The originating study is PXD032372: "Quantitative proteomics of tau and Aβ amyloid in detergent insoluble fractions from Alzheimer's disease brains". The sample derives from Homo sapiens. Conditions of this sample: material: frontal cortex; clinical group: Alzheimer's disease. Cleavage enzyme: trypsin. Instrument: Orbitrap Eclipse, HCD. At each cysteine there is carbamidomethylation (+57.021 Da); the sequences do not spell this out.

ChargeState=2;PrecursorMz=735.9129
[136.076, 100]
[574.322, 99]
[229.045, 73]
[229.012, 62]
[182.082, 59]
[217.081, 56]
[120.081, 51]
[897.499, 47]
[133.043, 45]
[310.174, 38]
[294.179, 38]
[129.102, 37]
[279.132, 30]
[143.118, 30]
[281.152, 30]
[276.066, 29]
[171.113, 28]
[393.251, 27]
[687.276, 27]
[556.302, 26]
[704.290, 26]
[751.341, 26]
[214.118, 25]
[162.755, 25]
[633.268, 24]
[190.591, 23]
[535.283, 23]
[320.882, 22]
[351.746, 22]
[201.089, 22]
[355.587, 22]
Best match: NVDKVLEVPPVVY
Confidence: 0.85
Runners-up: none of these [0.15]
Calculated mass: 1469.8130 Da | Precursor error: -1.2 ppm | Share of listed intensity explained: 38% | Cleavages seen: 5 of 12 | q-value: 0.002 | Species: Homo sapiens | Observed mass: 1469.811 Da | Residues the ladder does not order: N1-V2, D3-V5, L6-V8, P9-V11
Assignments: y1+ = 182.08, y2+ = 281.15, y5+ = 574.32, b2+ = 214.12, b5+ = 556.30, b8+ = 897.50, internal VPP = 294.18, internal VPPV = 393.25, imm. Y = 136.08